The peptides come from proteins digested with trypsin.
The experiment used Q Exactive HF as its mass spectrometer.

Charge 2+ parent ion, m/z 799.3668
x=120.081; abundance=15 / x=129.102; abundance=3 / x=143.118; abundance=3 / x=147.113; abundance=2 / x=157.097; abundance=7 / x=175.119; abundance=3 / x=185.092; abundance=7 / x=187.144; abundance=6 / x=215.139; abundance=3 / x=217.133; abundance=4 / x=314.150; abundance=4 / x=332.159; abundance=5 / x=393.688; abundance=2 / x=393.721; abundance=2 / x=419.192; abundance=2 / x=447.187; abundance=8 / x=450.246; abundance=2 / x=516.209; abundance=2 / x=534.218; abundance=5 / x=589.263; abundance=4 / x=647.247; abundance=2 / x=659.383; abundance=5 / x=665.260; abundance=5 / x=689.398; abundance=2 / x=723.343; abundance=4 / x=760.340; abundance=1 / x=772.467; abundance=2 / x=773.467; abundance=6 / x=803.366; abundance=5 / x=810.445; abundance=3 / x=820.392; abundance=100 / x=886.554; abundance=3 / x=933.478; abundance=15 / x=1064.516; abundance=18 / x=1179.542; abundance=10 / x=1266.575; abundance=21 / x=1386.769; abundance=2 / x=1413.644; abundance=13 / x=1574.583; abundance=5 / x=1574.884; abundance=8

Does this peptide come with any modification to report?
No reportable modification.

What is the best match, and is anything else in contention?
SPFSDMLPGSEFQR (confidence 99%)

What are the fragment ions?
820.392 -> y7 | 1266.575 -> y11 | 1064.516 -> y9 | 933.478 -> y8 | 120.081 -> immonium F | 1413.644 -> y12 | 1179.542 -> y10 | 447.187 -> internal PFSD | 157.097 -> a2 | 185.092 -> b2 | 332.159 -> b3 | 803.366 -> y7-NH3 | 534.218 -> b5 | 665.260 -> b6 | 723.343 -> y6 | 314.150 -> b3-H2O | 175.119 -> y1 | 450.246 -> y3 | 516.209 -> b5-H2O | 419.192 -> b4 | 647.247 -> b6-H2O

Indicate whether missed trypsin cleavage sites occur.
Zero missed sites.

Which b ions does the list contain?
b2, b3, b4, b5 and b6.